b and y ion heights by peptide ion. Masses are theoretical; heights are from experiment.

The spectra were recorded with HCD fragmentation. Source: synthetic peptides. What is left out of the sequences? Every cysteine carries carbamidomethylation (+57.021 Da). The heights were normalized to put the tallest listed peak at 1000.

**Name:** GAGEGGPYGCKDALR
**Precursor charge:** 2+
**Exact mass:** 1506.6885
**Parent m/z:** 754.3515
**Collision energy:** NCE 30
idx	Mass	norm. int.	Annotation
1	129.066	40	b2
2	175.119	280	y1
3	186.087	140	b3
4	288.203	30	y2
5	315.130	60	b4
6	359.240	460	y3
7	429.173	70	b6
8	474.267	150	y4
9	540.269	630	y9++
10	568.779	480	y10++
11	597.290	1000	y11++
12	602.362	100	y5
13	661.812	240	y12++
14	667.296	20	b14++
15	689.289	40	b8
16	690.322	890	y13++
17	725.841	200	y14++
18	762.393	140	y6
19	819.414	580	y7
20	982.477	130	y8
21	1079.530	620	y9
22	1136.552	270	y10
23	1149.463	210	b12
24	1193.573	560	y11
25	1220.500	30	b13
26	1333.584	80	b14
27	1379.637	20	y13
$$$$

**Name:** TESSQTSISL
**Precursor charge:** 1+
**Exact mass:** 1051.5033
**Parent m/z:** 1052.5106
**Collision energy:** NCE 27
idx	Mass	norm. int.	Annotation
1	219.134	83	y2
2	231.098	222	b2
3	318.130	278	b3
4	332.218	56	y3
5	405.162	139	b4
6	520.298	250	y5
7	533.220	806	b5
8	634.268	1000	b6
9	648.356	194	y6
10	721.300	750	b7
11	735.388	83	y7
12	822.420	111	y8
13	834.384	972	b8
14	921.416	417	b9
$$$$

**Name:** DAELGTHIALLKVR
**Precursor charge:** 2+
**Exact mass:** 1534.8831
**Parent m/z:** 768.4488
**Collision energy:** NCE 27
idx	Mass	norm. int.	Annotation
1	175.119	330	y1
2	187.071	240	b2
3	274.187	90	y2
4	316.114	660	b3
5	402.282	190	y3
6	429.198	80	b4
7	475.319	260	y8++
8	486.219	100	b5
9	515.366	190	y4
10	525.843	220	y9++
11	554.353	550	y10++
12	587.267	80	b6
13	610.896	1000	y11++
14	628.450	170	y5
15	675.417	380	y12++
16	699.488	740	y6
17	710.935	640	y13++
18	724.326	330	b7
19	812.572	510	y7
20	837.410	350	b8
21	908.447	170	b9
22	949.631	510	y8
23	1021.531	130	b10
24	1050.678	150	y9
25	1107.700	590	y10
26	1134.615	120	b11
27	1220.784	110	y11
$$$$

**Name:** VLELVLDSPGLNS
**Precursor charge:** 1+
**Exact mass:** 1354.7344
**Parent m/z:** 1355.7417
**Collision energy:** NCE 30
idx	Mass	norm. int.	Annotation
1	213.160	230	b2
2	220.093	40	y2
3	333.177	30	y3
4	342.202	540	b3
5	455.286	610	b4
6	487.251	1000	y5
7	554.355	390	b5
8	574.283	260	y6
9	667.439	80	b6
10	782.466	50	b7
11	802.394	50	y8
12	869.498	70	b8
13	1023.572	30	b10
$$$$

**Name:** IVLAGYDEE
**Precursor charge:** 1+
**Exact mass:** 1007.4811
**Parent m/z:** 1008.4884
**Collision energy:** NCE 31
idx	Mass	norm. int.	Annotation
1	148.060	50	y1
2	213.160	1000	b2
3	277.103	170	y2
4	326.244	590	b3
5	392.130	210	y3
6	397.281	140	b4
7	454.302	120	b5
8	555.193	120	y4
9	612.215	70	y5
10	683.252	140	y6
11	796.336	150	y7
$$$$

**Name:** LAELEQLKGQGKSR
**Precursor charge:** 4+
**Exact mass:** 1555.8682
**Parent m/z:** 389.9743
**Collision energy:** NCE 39
idx	Mass	norm. int.	Annotation
1	175.119	230	y1
2	185.128	120	b2
3	224.137	60	y4++
4	262.151	160	y2
5	314.171	40	b3
6	316.677	60	y6++
7	380.725	230	y7++
8	390.246	60	y3
9	437.267	100	y8++
10	447.267	270	y4
11	501.296	30	y9++
12	565.817	90	y10++
13	575.326	120	y5
14	622.359	40	y11++
15	632.347	1000	y6
16	686.881	20	y12++
17	760.442	440	y7
18	873.526	190	y8
19	1001.585	50	y9
$$$$